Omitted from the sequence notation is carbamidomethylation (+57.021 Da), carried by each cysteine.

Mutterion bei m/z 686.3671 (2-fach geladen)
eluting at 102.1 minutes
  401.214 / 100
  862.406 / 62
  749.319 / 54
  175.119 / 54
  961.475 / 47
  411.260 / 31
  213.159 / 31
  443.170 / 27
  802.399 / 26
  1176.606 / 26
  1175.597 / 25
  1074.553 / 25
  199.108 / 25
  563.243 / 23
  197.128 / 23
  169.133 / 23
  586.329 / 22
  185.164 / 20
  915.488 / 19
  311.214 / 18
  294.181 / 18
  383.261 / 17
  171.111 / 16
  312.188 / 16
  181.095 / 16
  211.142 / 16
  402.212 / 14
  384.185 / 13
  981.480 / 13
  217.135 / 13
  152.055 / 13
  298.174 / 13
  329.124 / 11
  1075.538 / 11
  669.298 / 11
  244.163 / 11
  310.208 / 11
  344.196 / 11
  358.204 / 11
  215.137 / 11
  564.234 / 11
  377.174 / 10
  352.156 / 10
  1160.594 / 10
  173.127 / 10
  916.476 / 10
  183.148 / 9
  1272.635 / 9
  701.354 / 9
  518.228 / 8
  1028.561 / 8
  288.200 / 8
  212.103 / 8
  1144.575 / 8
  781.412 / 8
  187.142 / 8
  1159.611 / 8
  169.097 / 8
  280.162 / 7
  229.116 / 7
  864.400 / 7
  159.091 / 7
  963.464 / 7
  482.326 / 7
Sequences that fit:
  VPTLVIWGESDR (0.99)
Mods: none | Explained intensity: 43% | Bonds covered: 9 of 11 | Protein: Peptidase, S33 family (Rmet_1845, Q1LMA2) | Observed mass: 1370.720 Da | Order taken from the database: G8-E9, S10-D11
Fragment matches:
175.119 → y1 +R
377.174 → y3 +SD
563.243 → y5 +GE
749.319 → y6 +W
862.406 → y7 +I
961.475 → y8 +V
1074.553 → y9 +L
1175.597 → y10 +T
1272.635 → y11 +P
197.128 → b2 +VP
298.174 → b3 +T
411.260 → b4 +L
280.162 → b3-18
169.133 → a2
383.261 → a4
294.181 → PTL-18 internal
312.188 → PTL internal
159.091 → imm. W
1176.606 → y10 isotope
Probably co-isolated: LVMLLTDSPNIR (2+, m/z 686.39): b2 213.159, y2 288.200, b3 344.196, y5 586.329, y6 701.354, y7 802.399, y8 915.488, y10 1159.611

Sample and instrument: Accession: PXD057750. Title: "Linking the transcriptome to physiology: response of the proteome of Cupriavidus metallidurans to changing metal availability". Taxon: Cupriavidus metallidurans CH34. Conditions of this sample: medium: Tris-buffered mineral salt medium with sodium gluconate. Digested with trypsin. Mass spectrometer: Orbitrap Exploris 480. Fragmentation method: HCD.